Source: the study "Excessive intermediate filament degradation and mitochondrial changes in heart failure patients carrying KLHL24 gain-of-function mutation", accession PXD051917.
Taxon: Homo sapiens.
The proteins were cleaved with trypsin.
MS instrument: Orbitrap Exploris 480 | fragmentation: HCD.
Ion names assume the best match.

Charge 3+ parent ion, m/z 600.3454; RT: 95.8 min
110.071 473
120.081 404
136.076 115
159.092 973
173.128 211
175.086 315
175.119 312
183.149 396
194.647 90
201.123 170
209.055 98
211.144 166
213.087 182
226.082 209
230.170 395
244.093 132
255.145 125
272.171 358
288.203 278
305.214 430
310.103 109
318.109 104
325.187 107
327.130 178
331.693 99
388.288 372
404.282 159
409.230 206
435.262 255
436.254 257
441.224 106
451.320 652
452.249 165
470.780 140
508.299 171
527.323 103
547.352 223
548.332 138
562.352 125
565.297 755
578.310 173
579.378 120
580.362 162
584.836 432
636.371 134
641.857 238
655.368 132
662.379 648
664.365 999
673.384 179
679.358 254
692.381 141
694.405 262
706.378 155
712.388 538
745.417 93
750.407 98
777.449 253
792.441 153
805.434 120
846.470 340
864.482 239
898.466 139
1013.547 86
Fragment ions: y(1) (451.320), y(2) (580.362), y(3) (694.405), b(1) (436.254), b(2) (565.297), b(3) (664.365), b(4) (777.449), b(5) (864.482), y(2)-H2O (562.352), y(4)-NH3 (805.434), y(9)-H2O²⁺ (673.384), b(5)-H2O (846.470), a(3) (636.371), cleaved tag (305.214)
ID: [+304.2071]-MEVISLQNEK[+304.2071]
Certainty: confident
Elemental formula: C66[13C]14H137N15[15N]4O24S
Error: -0.7 ppm
Share of listed intensity explained: 30%
Backbone bonds with an ion: 8 of 9
Protein: DNA repair protein RAD50 (RAD50, Q92878)
Species: Homo sapiens
Order not fixed by the main ion series: L6-Q7
Apparently also in the isolation window: [+304.2071]-VPRPDALDNESWGFVHPR, 4+, precursor 599.82. Ions: y(1) (175.119), y(2) (272.171), y(3) (409.230), y(4) (508.299), y(5) (655.368), y(6) (712.388), y(7) (898.466)